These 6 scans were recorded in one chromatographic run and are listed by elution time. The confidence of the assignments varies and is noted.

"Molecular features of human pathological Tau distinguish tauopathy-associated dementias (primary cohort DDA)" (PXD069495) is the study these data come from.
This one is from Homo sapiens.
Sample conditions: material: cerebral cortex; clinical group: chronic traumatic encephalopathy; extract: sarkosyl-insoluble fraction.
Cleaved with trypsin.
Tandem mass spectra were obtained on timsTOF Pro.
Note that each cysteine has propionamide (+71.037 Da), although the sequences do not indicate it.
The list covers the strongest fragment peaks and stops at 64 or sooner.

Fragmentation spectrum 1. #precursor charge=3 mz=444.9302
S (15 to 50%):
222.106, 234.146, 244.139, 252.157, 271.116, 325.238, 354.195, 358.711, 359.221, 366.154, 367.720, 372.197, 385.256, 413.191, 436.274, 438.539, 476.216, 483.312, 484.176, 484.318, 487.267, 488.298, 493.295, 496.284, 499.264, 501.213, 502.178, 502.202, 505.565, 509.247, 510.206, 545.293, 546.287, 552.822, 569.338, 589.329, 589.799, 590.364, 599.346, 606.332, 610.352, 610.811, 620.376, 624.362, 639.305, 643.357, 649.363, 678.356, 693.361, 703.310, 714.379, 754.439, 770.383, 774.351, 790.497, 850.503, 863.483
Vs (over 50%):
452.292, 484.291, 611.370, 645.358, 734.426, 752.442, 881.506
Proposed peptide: none found

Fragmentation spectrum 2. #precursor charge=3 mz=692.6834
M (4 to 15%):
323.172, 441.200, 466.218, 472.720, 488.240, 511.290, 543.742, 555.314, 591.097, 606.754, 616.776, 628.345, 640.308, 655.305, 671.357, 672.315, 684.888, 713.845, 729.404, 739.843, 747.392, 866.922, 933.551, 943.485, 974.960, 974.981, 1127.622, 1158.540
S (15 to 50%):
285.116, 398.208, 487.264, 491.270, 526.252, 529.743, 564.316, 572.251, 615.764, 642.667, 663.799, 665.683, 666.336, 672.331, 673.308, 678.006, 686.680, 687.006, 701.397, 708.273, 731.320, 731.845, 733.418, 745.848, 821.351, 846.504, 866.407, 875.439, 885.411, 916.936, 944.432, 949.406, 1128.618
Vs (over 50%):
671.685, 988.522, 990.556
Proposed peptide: KGEM(+15.99)MDLQHGSLFLQTPK
Probability correct: 50%
Runners-up: KGEMM(+15.99)DLQHGSLFLQTPK, probability 45%
Localization is not certain.
Peak annotations (best match):
y(9)-17^2: 487.264
b(9)^2: 543.742
y(10)-18^2: 555.314
y(10)^2: 564.316
b(10)^2: 572.251
b(11)-18^2: 606.754
b(11)^2: 615.764
y(11)^2: 628.345
b(12)-17^2: 663.799
b(12)^2: 672.315
y(12)^2: 684.888
parent-18^3: 686.680
parent-17^3: 687.006
b(6): 708.273
y(6): 733.418
b(13)^2: 745.848
b(7): 821.351
y(7): 846.504
b(15)^2: 866.407
b(8)-64: 885.411
b(16)^2: 916.936
y(8): 933.551
b(8): 949.406
y(9): 990.556
y(10): 1127.622
y(10) isotope: 1128.618

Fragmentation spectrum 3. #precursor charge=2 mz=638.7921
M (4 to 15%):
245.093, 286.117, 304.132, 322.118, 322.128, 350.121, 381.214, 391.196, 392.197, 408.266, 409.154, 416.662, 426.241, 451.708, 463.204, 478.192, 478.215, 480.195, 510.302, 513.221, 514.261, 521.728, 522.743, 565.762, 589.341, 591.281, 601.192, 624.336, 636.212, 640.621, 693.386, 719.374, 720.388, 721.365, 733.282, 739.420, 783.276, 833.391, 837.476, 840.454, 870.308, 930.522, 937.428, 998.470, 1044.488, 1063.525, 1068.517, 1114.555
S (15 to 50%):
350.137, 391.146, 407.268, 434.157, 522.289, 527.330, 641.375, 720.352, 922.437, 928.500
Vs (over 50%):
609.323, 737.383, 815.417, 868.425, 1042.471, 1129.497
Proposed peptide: FSCMQSDFLK
Probability correct: 99%
Peak annotations:
internal SDF: 350.137
b(3)-18: 391.146
y(3): 407.268
b(3): 409.154
internal QSDF: 478.192
y(8)-17^2: 513.221
y(4): 522.289
y(5): 609.323
y(6)-18: 719.374
y(6)-17: 720.352
y(6): 737.383
y(7): 868.425
b(7): 870.308
y(8): 1042.471
y(9): 1129.497

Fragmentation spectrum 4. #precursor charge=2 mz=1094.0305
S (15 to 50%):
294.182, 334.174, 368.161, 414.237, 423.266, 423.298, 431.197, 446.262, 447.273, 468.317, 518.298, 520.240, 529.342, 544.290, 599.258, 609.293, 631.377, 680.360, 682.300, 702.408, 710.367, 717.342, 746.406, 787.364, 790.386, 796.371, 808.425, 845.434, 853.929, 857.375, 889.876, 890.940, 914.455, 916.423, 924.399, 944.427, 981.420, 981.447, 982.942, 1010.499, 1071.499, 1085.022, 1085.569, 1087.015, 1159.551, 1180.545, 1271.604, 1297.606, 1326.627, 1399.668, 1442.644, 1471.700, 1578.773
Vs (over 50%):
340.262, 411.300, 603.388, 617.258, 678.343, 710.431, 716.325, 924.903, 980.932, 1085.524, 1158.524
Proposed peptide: EVMQEVAQLSQFDEELYK isolated at M+1
Probability correct: 30%
Runners-up: anything else, probability 70%
Peak annotations:
y(3): 423.266
b(5)-18: 599.258
b(5): 617.258
b(6): 716.325
b(7): 787.364
y(6): 796.371
b(9)-18: 1010.499
y(8): 1071.499
y(9): 1158.524
y(10): 1271.604
y(11): 1399.668

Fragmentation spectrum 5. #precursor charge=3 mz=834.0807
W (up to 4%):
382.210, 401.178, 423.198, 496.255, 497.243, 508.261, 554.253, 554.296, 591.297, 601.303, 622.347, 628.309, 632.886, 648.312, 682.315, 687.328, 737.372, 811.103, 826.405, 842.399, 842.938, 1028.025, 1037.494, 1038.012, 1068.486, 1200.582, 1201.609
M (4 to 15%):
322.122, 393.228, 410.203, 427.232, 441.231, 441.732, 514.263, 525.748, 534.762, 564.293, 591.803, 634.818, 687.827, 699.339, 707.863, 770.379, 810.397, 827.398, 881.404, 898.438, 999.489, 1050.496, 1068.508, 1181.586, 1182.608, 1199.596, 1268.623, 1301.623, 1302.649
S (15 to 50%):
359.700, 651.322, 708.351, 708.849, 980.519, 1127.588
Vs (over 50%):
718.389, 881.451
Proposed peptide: AGNLASGGAAGATSLCFVYPLDFAR
Probability correct: 99%
Peak annotations:
internal CF: 322.122
y(6)^2: 359.700
y(3): 393.228
b(5)-17: 410.203
b(5): 427.232
y(7)^2: 441.231
b(6)-18: 496.255
b(6)-17: 497.243
y(4): 508.261
b(6): 514.263
b(7)-17: 554.253
y(9)^2: 564.293
b(8): 628.309
y(10)^2: 651.322
b(9)-17: 682.315
b(9): 699.339
y(11)^2: 707.863
y(6): 718.389
b(10): 770.379
y(24)^3: 810.397
b(11): 827.398
b(12)-17: 881.404
y(7): 881.451
b(12): 898.438
y(8): 980.519
b(13): 999.489
y(20)^2: 1037.494
b(14)-18: 1068.508
y(9): 1127.588
b(15)-18: 1181.586
b(15): 1199.596
y(10): 1301.623

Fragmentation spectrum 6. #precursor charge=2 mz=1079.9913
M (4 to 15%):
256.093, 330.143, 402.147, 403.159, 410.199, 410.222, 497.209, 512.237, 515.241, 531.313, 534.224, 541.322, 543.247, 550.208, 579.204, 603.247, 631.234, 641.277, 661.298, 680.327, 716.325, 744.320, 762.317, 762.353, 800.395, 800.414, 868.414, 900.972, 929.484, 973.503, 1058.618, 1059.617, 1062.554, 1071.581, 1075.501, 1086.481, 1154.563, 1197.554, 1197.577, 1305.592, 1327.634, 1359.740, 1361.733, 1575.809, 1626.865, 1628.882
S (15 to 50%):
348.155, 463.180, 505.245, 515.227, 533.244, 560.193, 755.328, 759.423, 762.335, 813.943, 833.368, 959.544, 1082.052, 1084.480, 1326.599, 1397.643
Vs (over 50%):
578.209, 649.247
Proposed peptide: (+27.99)-TAFDDAIAELDTLNEDSYK
Probability correct: 90%
Peak annotations:
b(3)-18: 330.143
b(3): 348.155
b(4): 463.180
y(4): 512.237
y(9)-17^2: 534.224
b(5)-18: 560.193
b(5): 578.209
b(6)-18: 631.234
y(5): 641.277
b(6): 649.247
b(7)-18: 744.320
y(6): 755.328
b(7): 762.335
b(8): 833.368
y(7): 868.414
b(10): 1075.501
y(9): 1084.480
y(10): 1197.554
y(11): 1326.599
y(12): 1397.643